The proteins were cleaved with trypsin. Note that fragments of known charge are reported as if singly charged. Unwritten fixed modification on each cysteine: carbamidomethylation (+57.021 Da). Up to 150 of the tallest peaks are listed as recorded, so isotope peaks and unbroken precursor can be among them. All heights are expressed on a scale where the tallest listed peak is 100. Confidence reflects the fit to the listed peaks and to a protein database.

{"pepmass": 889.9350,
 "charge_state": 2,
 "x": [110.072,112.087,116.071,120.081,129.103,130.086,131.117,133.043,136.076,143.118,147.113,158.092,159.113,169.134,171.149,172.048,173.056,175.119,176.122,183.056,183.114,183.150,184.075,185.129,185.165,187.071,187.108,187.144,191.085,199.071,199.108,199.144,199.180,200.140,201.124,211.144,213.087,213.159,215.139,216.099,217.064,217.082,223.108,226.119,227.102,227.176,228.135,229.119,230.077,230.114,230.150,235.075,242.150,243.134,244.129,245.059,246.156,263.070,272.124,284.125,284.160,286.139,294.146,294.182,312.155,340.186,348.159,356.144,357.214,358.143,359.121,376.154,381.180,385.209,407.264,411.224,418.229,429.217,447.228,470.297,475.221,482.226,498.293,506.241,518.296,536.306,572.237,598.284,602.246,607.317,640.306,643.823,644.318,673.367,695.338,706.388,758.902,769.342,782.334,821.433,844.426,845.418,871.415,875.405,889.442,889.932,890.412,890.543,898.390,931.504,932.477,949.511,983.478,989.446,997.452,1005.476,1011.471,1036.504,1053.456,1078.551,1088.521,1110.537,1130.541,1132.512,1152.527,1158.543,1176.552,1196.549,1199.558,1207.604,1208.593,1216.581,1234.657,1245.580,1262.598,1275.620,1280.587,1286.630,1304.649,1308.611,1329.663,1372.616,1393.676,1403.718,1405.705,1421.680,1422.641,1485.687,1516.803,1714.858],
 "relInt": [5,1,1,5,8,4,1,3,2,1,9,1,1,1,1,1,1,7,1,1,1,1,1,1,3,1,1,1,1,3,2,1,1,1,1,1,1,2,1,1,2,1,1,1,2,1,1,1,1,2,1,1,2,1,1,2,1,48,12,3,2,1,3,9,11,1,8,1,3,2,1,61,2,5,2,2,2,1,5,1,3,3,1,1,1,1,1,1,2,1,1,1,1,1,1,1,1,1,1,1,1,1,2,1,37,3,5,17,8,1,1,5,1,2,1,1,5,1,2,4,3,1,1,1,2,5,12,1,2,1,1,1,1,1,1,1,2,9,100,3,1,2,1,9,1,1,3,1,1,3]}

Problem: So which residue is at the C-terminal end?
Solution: Lysine [K].

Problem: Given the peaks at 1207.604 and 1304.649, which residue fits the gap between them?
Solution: Gap: 97.045 | Match: proline (P) | Residue mass: 97.053

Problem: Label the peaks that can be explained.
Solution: 112.087 immonium R-17; 120.081 immonium F; 129.103 y(1)-18; 130.086 y(1)-17; 147.113 y(1); 185.165 int(LV-28); 199.071 b(2)-64; 199.108 int(PE-28); 201.124 int(DL-28); 213.159 int(LV); 215.139 int(EI-28); 227.102 int(PE); 229.119 int(DL); 235.075 a(2); 243.134 int(EI); 245.059 b(2)-18; 263.070 b(2); 294.182 y(2); 312.155 b(3)-64; 348.159 a(3); 356.144 int(PEE); 358.143 b(3)-18; 376.154 b(3); 407.264 y(3); 411.224 b(4)-64; 447.228 a(4); 475.221 b(4); 518.296 y(4)-18; 536.306 y(4); 640.306 int(PEEQR); 643.823 y(10)-18^2; 758.902 y(12)^2; 889.932 p^2; 931.504 y(7)-18; 932.477 y(7)-17; 949.511 y(7); 1078.551 y(8); 1207.604 y(9); 1286.630 y(10)-18; 1304.649 y(10); 1308.611 b(11)-64; 1372.616 b(11); 1403.718 y(11); 1485.687 b(12); 1516.803 y(12)

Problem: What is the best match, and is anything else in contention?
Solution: M[+15.9949]DLVPEEQREEIFK
Conf.: high

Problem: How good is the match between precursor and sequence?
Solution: Taking 889.9351 as the calculated m/z, the error equals -0.1 ppm.